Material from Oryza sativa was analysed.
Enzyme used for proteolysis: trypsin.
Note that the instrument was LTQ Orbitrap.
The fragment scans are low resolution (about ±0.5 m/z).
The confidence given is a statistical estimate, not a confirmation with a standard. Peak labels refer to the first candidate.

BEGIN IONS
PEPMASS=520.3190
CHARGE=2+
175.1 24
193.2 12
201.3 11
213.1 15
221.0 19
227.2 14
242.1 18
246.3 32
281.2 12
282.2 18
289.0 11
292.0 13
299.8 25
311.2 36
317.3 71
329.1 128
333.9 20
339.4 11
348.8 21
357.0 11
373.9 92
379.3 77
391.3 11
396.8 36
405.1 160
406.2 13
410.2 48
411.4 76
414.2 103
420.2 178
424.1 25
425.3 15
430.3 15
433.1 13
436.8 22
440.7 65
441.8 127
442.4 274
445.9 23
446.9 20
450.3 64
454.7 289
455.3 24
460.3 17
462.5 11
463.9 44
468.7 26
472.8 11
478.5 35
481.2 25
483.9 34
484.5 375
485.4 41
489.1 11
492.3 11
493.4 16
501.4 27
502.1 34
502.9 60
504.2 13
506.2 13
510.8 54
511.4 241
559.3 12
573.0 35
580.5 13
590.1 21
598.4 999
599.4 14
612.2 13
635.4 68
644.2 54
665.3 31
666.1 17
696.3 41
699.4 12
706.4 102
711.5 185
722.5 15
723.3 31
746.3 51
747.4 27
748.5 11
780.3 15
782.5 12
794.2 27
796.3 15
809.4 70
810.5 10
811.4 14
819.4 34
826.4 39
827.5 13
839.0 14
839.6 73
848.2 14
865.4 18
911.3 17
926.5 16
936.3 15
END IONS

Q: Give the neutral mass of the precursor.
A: 1038.623 Da, where the mass equals 2 times (m/z − 1.00728).

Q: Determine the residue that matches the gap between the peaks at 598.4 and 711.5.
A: Observed difference: 113.1. Matching residue: leucine or isoleucine (L/I). Residue mass: 113.1.

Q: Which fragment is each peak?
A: y1 = 175.1, y2 = 246.3, y6^2+ = 299.8, b3-H2O = 311.2, y3 = 317.3, b3 = 329.1, a4 = 414.2, y8^2+ = 420.2, b4 = 442.4, y9^2+ = 463.9, y5 = 501.4, y6 = 598.4, y6 isotope = 599.4, b7-NH3 = 706.4, y7 = 711.5, y8 = 839.6

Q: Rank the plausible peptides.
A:
* LSQLPALAAR [secure, 99%]

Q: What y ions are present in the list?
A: y1, y2, y3, y5, y6, y7, y8 and y9.